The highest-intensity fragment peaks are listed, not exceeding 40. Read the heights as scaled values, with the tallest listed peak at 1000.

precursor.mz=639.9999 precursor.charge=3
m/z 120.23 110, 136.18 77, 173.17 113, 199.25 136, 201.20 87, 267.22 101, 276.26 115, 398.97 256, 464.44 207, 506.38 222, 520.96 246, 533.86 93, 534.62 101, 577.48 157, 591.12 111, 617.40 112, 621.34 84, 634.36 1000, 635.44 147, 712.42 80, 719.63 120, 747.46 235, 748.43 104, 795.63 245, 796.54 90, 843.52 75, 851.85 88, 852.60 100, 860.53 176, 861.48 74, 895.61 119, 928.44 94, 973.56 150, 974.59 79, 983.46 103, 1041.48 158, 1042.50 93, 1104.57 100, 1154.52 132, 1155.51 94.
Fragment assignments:
m/z 276.26: y2
m/z 506.38: y4
m/z 634.36: y5
m/z 747.46: y6
m/z 860.53: y7
m/z 973.56: y8
m/z 1104.57: y9
m/z 621.34: y10(2+)
m/z 795.63: y13(2+)
m/z 851.85: y14(2+)
m/z 895.61: y15(2+)
m/z 617.40: y5-NH3
m/z 928.44: b8-NH3
m/z 464.44: b8-H2O(2+)
m/z 1041.48: b9-NH3
m/z 520.96: b9-H2O(2+)
m/z 577.48: b10-H2O(2+)
m/z 120.23: imm. F
m/z 635.44: y5 13C
m/z 748.43: y6 13C
m/z 861.48: y7 13C
m/z 974.59: y8 13C
m/z 1042.50: b9-NH3 13C
Proposed sequence: QSISNFHMLLLQTETR
Est. probability: 99%
Mods: none
Explained intensity: 69%
Cleavages seen: 11 of 15
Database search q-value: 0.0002
Taxon: Mus musculus
Precursor neutral mass: 1916.978 Da
Stretches of unproven order: S4-F6, T13-E14, T15-R16

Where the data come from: Taxonomy: Mus musculus. Sample details: strain: Swiss; material: brain synaptic membrane fraction; time: postnatal day 15. Proteolysis: trypsin. The spectra come from Orbitrap Fusion, and fragmentation was by HCD. Fragment m/z values are accurate only to about 0.5.